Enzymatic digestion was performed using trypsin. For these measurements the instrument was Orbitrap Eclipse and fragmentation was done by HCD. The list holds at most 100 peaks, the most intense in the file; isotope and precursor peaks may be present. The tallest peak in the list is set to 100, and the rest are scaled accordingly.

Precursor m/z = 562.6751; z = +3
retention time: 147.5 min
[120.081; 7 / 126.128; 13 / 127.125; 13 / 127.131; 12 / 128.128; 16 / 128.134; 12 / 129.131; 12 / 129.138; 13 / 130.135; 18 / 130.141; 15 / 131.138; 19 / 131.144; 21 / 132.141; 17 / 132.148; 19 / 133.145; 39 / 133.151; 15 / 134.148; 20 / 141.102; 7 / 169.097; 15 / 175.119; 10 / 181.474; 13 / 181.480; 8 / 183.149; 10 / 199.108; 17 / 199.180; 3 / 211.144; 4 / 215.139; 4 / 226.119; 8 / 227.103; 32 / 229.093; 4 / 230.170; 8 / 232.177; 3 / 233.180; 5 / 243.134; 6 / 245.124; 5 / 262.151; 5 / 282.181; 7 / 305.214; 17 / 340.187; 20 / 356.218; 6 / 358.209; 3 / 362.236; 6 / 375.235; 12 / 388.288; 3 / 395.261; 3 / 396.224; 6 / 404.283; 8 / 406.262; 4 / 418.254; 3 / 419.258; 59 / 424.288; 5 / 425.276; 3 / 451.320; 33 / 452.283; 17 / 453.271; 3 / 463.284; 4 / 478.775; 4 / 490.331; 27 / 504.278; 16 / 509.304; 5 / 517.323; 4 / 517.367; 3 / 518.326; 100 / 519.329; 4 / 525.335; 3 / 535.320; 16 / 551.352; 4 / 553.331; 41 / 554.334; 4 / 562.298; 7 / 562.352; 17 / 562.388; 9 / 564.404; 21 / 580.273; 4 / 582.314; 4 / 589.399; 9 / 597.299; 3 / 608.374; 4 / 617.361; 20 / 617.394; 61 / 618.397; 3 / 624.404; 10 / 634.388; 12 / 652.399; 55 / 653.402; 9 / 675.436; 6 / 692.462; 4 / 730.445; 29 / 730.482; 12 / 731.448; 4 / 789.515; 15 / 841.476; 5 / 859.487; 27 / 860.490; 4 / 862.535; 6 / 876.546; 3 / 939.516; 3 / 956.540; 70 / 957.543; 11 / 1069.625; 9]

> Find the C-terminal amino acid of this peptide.
Arginine, i.e. R.

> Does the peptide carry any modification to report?
Yes, report a TMTpro tag on the N-terminus.

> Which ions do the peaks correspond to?
y1 +R 175.119
y2 +S 262.151
y3 +L 375.235
y4 +E 504.278
y5 +I 617.361
y6 +L 730.445
y7 +E 859.487
y8 +P 956.540
y8 2+ 478.775
y9 +L 1069.625
y9 2+ 535.320
y11 2+ +VV 634.388
b1 +[+304.2071]-N 419.258
b2 +V 518.326
b3 +V 617.394
b4 +L 730.482
y2-NH3 245.124
y3-NH3 358.209
y7-H2O 841.476
y8-NH3 939.516
a2 490.331
a3 589.399
LP-CO internal 183.149
PE-CO internal 199.108
LP internal 211.144
EL-CO internal 215.139
PE internal 227.103
EL internal 243.134
LPE internal 340.187
ELI internal 356.218
LPEL internal 453.271
PELIE internal 582.314
cleaved tag 305.214
reporter 126.128
reporter 127.125
reporter 127.131
reporter 128.128
reporter 128.134
reporter 129.131
reporter 129.138
reporter 130.135
reporter 130.141
reporter 131.138
reporter 131.144
reporter 132.141
reporter 132.148
reporter 133.145
reporter 133.151
reporter 134.148
b2 iso1 519.329
b3 iso1 618.397
y6 iso1 731.448
y7 iso1 860.490
y8 iso1 957.543

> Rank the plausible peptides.
#1 [+304.2071]-NVVLPELIELSR, secure

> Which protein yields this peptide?
Serine/threonine-protein phosphatase 4 regulatory subunit 4 (Ppp4r4, Q8C0Y0, Mus musculus), residues 252 to 263.

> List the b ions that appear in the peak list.
b1, b2, b3 and b4.

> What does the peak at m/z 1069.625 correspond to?
At m/z 1069.625: y9, corresponding to the last 9 residues (LPELIELSR), charge 1+.